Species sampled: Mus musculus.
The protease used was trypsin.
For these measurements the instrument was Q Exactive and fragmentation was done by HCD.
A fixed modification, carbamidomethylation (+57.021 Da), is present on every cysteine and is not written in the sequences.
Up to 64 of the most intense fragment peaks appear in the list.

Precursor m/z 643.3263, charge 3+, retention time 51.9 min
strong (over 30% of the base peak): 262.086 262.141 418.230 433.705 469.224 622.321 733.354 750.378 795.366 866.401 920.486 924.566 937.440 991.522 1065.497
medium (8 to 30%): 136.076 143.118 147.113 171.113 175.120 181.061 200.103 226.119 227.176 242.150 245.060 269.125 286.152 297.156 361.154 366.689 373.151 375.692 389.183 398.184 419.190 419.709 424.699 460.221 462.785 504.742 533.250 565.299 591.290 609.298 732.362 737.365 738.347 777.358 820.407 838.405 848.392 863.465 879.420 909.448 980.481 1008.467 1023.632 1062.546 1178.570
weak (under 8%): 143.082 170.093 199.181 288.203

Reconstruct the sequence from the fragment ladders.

Converting the precursor at m/z 643.3263 (3+) to neutral mass gives 1926.957 Da.

Reading from the C-terminal end, the y series starts at water plus a proton (19.018):
y1 147.113: +128.095 = K
y2 262.141: +115.028 = D
y 418.230: +156.089 = a gap that may be R, or G + V (this step gives no order)
y 565.299: +147.069 = F
y 622.321: +57.022 = G
y 750.378: +128.057 = Q
y 863.465: +113.087 = L/I
y 920.486: +57.021 = G
y 991.522: +71.036 = A
Beyond the last y ion, up to the whole peptide (MH+): 936.44 = an unread stretch

b ladder as read from the N-terminus, with a proton (1.007) as the base:
b2 286.152: +285.145 = a gap that may be E + R, or V + W (this step gives no order)
b 609.298: +323.146 = a gap that may be H + W (this step gives no order)
b 738.347: +129.049 = E
b 795.366: +57.019 = G
b 866.401: +71.035 = A
b 937.440: +71.039 = A
b 1008.467: +71.027 = A
b 1065.497: +57.030 = G

What the steps support is [285.145][323.146]EGAAAGLQGF[156.089]DK; they leave the rest open. Each L may be isoleucine.

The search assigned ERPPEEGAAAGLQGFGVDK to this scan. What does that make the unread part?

ER accounts for the 285.145 gap (calc. 285.144).
PPE accounts for the 323.146 gap (calc. 323.148).
GV accounts for the 156.089 gap (calc. 156.090).
Its calculated mass is 1926.944 Da, and the precursor gives 1926.957.

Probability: 0.99
What each peak is:
m/z 143.082: internal-AA
m/z 143.118: internal-GL-28
m/z 147.113: y1
m/z 171.113: internal-GL
m/z 200.103: internal-GAA
m/z 242.150: internal-LQ
m/z 262.141: y2
m/z 269.125: b2-17
m/z 286.152: b2
m/z 366.689: y7-18^2
m/z 375.692: y7^2
m/z 389.183: b7-18^2
m/z 398.184: b7^2
m/z 418.230: y4
m/z 419.190: internal-FGVD
m/z 424.699: b8-18^2
m/z 433.705: b8^2
m/z 460.221: b9-18^2
m/z 469.224: b9^2
m/z 504.742: b10^2
m/z 533.250: b11^2
m/z 565.299: y5
m/z 591.290: b5-18
m/z 609.298: b5
m/z 622.321: y6
m/z 732.362: y7-18
m/z 733.354: y7-17
m/z 738.347: b6
m/z 750.378: y7
m/z 777.358: b7-18
m/z 795.366: b7
m/z 838.405: a8
m/z 848.392: b8-18
m/z 863.465: y8
m/z 866.401: b8
m/z 909.448: a9
m/z 920.486: y9
m/z 937.440: b9
m/z 980.481: a10
m/z 991.522: y10
m/z 1008.467: b10
m/z 1065.497: b11